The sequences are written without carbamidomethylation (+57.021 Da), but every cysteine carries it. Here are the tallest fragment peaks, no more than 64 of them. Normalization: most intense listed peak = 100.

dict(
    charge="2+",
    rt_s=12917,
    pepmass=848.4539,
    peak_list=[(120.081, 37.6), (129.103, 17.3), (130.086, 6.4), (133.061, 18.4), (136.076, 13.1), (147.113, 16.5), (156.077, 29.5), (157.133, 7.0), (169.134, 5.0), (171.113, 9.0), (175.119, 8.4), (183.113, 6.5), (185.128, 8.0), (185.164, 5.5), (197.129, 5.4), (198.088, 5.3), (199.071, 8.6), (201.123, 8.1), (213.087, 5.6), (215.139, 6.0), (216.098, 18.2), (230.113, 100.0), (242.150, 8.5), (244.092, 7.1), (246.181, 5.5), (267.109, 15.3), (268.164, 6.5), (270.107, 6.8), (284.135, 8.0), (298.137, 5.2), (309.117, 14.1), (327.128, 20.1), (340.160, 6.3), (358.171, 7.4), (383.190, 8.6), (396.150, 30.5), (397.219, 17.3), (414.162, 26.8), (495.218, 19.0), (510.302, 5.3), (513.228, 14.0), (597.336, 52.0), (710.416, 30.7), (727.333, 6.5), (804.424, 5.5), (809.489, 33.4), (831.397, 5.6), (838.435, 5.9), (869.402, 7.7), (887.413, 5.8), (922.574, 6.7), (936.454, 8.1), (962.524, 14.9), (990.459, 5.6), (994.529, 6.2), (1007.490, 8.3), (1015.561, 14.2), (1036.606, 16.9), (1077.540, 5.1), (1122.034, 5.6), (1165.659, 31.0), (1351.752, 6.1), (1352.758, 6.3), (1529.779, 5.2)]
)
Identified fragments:
m/z 156.077: y1
m/z 199.071: b2-H2O
m/z 267.109: y2-NH3
m/z 284.135: y2
m/z 327.128: b3-H2O
m/z 397.219: y3
m/z 414.162: b4-H2O
m/z 510.302: y4
m/z 513.228: b5-H2O
m/z 597.336: y5
m/z 710.416: y6
m/z 809.489: y7
m/z 869.402: b8-H2O
m/z 887.413: b8
m/z 922.574: y8
m/z 1036.606: y9
m/z 1165.659: y10
m/z 1351.752: y12
m/z 1352.758: y12 isotope
Candidate sequences:
- ESQSVENLVISLLQH (confidence 0.99)
PTMs: none; Calculated mass: 1694.8839 Da; Intensity explained: 39%; Bonds covered: 11 of 14; Taxon: Homo sapiens; Precursor neutral mass: 1694.893 Da; Order not fixed by the main ion series: E1-Q3, S4-V5

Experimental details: The origin of the sample is Homo sapiens. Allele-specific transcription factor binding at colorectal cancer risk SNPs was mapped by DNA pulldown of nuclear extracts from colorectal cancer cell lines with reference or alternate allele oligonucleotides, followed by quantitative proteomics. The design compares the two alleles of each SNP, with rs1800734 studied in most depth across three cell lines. Sample conditions: strain: LoVo. Peptide fragmentation: HCD.